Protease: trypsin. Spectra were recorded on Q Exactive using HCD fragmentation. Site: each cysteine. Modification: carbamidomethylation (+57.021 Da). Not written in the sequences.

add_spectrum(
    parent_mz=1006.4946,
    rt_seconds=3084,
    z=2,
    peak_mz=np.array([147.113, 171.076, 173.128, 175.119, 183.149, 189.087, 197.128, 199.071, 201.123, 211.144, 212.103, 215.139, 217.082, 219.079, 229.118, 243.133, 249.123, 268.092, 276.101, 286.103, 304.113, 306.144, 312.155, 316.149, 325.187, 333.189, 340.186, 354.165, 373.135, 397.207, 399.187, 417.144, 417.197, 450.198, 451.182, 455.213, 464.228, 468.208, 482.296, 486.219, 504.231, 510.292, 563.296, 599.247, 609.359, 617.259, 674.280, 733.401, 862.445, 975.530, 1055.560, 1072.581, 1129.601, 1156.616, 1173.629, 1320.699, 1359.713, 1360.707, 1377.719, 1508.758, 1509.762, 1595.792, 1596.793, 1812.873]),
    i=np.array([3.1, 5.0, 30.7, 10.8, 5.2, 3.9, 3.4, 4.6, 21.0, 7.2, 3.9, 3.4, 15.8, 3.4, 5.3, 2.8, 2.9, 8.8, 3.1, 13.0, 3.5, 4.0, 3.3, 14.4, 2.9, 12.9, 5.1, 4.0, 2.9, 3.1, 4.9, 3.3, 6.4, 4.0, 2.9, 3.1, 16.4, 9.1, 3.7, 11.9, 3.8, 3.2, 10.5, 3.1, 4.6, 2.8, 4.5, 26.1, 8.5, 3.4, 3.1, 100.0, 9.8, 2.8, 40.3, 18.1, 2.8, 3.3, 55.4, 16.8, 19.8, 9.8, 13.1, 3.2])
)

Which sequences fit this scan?
SIDTSMGFTPLEGLVMGTR
Match confidence: 0.99

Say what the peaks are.
y10 1072.581, y13 1377.719, y11 1173.629, a2 173.128, y7 733.401, b2 201.123, y14 13C 1509.762, y12 1320.699, y14 1508.758, y4 464.228, internal DT 217.082, b3 316.149, y15 13C 1596.793, internal DTS-18 286.103, y3 333.189, b5-18 486.219, y1 175.119, y5 563.296, y15 1595.792, y8 862.445, internal PL 211.144, b4 417.197, internal ID 229.118, internal PL-28 183.149, internal PLE 340.186, internal TS-18 171.076, b4-18 399.187, internal DT-18 199.071, internal PLEGLV 609.359, b7-18 674.280, internal GFT 306.144, internal TS 189.087, b5 504.231, internal DTS 304.113, y9 975.530, internal SM 219.079, internal LE-28 215.139, y13-18 13C 1360.707, internal PLEGL 510.292, internal PLEG 397.207, internal SMG 276.101, y10-17 1055.560, internal FT 249.123, internal LE 243.133, y13-18 1359.713, b6-18 617.259